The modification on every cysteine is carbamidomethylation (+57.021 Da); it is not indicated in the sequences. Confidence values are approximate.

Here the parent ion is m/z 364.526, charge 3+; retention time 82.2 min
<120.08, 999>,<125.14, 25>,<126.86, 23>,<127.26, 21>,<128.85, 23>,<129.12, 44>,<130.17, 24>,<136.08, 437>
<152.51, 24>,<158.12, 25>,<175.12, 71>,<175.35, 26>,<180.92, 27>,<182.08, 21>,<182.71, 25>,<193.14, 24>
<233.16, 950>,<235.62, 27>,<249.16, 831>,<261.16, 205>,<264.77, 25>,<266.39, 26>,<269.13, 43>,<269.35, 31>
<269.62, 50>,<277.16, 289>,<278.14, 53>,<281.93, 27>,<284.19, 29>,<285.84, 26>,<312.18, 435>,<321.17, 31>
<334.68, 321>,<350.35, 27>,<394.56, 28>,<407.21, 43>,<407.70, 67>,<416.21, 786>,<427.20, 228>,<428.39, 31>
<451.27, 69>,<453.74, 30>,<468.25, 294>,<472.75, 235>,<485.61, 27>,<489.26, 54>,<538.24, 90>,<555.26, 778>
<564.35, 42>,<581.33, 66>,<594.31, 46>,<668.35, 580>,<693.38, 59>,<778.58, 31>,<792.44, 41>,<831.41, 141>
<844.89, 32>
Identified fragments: y1+ = 175.12; y2+ = 312.18; y3+ = 427.20; y4+ = 555.26; y4++ = 278.14; y5+ = 668.35; y5++ = 334.68; y6+ = 831.41; y6++ = 416.21; y7++ = 472.75; b2+ = 261.16; y4-NH3+ = 538.24; y4-H2O++ = 269.13; y4-NH3++ = 269.62; y6-H2O++ = 407.21; y6-NH3++ = 407.70; a2+ = 233.16; internal LY-CO = 249.16; internal LY = 277.16; immonium F = 120.08; immonium Y = 136.08
Putative peptide: FLYLQDHR
Posterior probability: 99%
Theoretical neutral mass: 1090.5560 Da
Bonds covered: 7 of 7
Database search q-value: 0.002
Protein: ARS-binding factor 2, mitochondrial (ABF2, Q02486)
Location: 51-58
Species: Saccharomyces cerevisiae
Residues whose order the peaks leave open: none

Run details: The material is from Saccharomyces cerevisiae. The study maps lysine succinylation of proteins in purified mitochondria of Saccharomyces cerevisiae. Mitoplasts from wild type and an LSC1 deletion strain (succinyl-CoA ligase subunit) were analysed in biological triplicates, with anti-succinyllysine enrichment and a protein background aliquot. Experimental condition: material: mitochondria (mitoplasts); genotype: wild type; extract: anti-succinyllysine enrichment. Digest: trypsin. Acquisition: HCD on LTQ Orbitrap Elite.